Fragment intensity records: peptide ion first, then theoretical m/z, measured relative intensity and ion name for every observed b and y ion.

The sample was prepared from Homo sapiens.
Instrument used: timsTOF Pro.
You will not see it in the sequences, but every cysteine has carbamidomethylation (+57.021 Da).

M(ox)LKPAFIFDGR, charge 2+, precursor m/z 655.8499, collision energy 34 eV
picco 232.140 int. 67 = y_2,
picco 261.127 int. 37 = b_2,
picco 389.222 int. 20 = b_3,
picco 494.236 int. 47 = y_4,
picco 607.320 int. 28 = y_5,
picco 704.380 int. 29 = b_6,
picco 754.388 int. 30 = y_6,
picco 825.425 int. 28 = y_7,
picco 922.478 int. 100 = y_8,
picco 1050.573 int. 22 = y_9,
picco 1079.559 int. 37 = b_9,
picco 1163.657 int. 4 = y_10

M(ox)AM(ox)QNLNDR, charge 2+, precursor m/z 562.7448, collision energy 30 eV
picco 290.146 int. 45 = y_2,
picco 404.189 int. 52 = y_3,
picco 494.174 int. 95 = b_4,
picco 517.273 int. 100 = y_4,
picco 631.316 int. 65 = y_5,
picco 721.301 int. 98 = b_6,
picco 759.374 int. 50 = y_6,
picco 906.410 int. 57 = y_7,
picco 977.447 int. 77 = y_8

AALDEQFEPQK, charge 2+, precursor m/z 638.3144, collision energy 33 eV
picco 371.193 int. 42 = b_4,
picco 372.224 int. 100 = y_3,
picco 500.235 int. 37 = b_5,
picco 628.294 int. 31 = b_6,
picco 648.335 int. 93 = y_5,
picco 775.362 int. 21 = b_7,
picco 776.394 int. 21 = y_6,
picco 905.436 int. 43 = y_7,
picco 1020.463 int. 31 = y_8,
picco 1133.547 int. 38 = y_9

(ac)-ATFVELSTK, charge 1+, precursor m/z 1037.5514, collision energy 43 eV
picco 362.171 int. 82 = b_3,
picco 448.277 int. 100 = y_4,
picco 590.282 int. 61 = b_5,
picco 676.388 int. 60 = y_6,
picco 703.366 int. 41 = b_6,
picco 790.398 int. 46 = b_7

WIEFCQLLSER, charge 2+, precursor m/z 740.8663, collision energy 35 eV
picco 300.171 int. 90 = b_2,
picco 429.213 int. 45 = b_3,
picco 504.278 int. 36 = y_4,
picco 576.282 int. 46 = b_4,
picco 617.362 int. 38 = y_5,
picco 745.420 int. 83 = y_6,
picco 905.451 int. 81 = y_7,
picco 1052.519 int. 44 = y_8,
picco 1181.562 int. 73 = y_9,
picco 1294.646 int. 100 = y_10

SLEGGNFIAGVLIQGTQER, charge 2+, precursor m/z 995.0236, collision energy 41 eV
picco 304.162 int. 58 = y_2,
picco 432.220 int. 41 = y_3,
picco 444.209 int. 54 = b_5,
picco 533.268 int. 54 = y_4,
picco 558.252 int. 62 = b_6,
picco 590.289 int. 70 = y_5,
picco 705.320 int. 76 = b_7,
picco 718.348 int. 100 = y_6,
picco 818.404 int. 46 = b_8,
picco 831.432 int. 85 = y_7,
picco 889.441 int. 26 = b_9,
picco 944.516 int. 59 = y_8,
picco 946.463 int. 91 = b_10,
picco 1043.584 int. 45 = y_9,
picco 1045.531 int. 33 = b_11,
picco 1100.606 int. 34 = y_10,
picco 1158.615 int. 29 = b_12,
picco 1171.643 int. 49 = y_11,
picco 1271.699 int. 52 = b_13,
picco 1284.727 int. 11 = y_12,
picco 1431.795 int. 19 = y_13,
picco 1557.827 int. 28 = b_16

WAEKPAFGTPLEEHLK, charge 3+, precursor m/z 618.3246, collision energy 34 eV
picco 258.124 int. 40 = b_2,
picco 397.256 int. 100 = y_3,
picco 433.243 int. 65 = y_7 2+,
picco 444.224 int. 94 = b_8 2+,
picco 515.261 int. 73 = b_4,
picco 526.298 int. 90 = y_4,
picco 543.274 int. 21 = b_10 2+,
picco 585.811 int. 60 = y_10 2+,
picco 612.314 int. 99 = b_5,
picco 655.341 int. 19 = y_5,
picco 664.338 int. 50 = b_12 2+,
picco 669.856 int. 81 = y_12 2+,
picco 683.351 int. 47 = b_6,
picco 768.425 int. 73 = y_6,
picco 830.420 int. 63 = b_7,
picco 865.478 int. 51 = y_7,
picco 887.441 int. 60 = b_8,
picco 966.525 int. 46 = y_8,
picco 988.489 int. 63 = b_9,
picco 1023.547 int. 59 = y_9,
picco 1170.615 int. 54 = y_10,
picco 1241.652 int. 21 = y_11

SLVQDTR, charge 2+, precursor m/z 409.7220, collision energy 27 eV
picco 391.194 int. 46 = y_3,
picco 519.252 int. 51 = y_4,
picco 543.277 int. 47 = b_5,
picco 618.321 int. 100 = y_5,
picco 731.405 int. 40 = y_6

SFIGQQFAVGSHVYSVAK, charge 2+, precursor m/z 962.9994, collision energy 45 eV
picco 317.218 int. 43 = y_3,
picco 404.250 int. 82 = y_4,
picco 567.314 int. 38 = y_5,
picco 661.330 int. 90 = b_6,
picco 666.382 int. 30 = y_6,
picco 808.399 int. 15 = b_7,
picco 879.436 int. 100 = b_8,
picco 890.473 int. 29 = y_8,
picco 947.495 int. 46 = y_9,
picco 1046.563 int. 52 = y_10,
picco 1117.600 int. 37 = y_11,
picco 1264.668 int. 31 = y_12,
picco 1392.727 int. 26 = y_13

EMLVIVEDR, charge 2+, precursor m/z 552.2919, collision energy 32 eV
picco 261.090 int. 24 = b_2,
picco 374.174 int. 12 = b_3,
picco 419.188 int. 31 = y_3,
picco 518.257 int. 39 = y_4,
picco 631.341 int. 100 = y_5,
picco 730.409 int. 57 = y_6,
picco 843.493 int. 21 = y_7,
picco 974.534 int. 8 = y_8

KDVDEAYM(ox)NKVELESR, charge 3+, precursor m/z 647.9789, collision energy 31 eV
picco 262.151 int. 35 = y_2,
picco 343.198 int. 59 = b_3,
picco 633.320 int. 61 = y_5,
picco 655.308 int. 100 = b_11 2+,
picco 732.389 int. 27 = y_6,
picco 742.856 int. 69 = y_12 2+,
picco 821.368 int. 22 = b_7,
picco 849.904 int. 64 = y_14 2+,
picco 860.484 int. 46 = y_7,
picco 884.409 int. 47 = b_15 2+,
picco 907.417 int. 94 = y_15 2+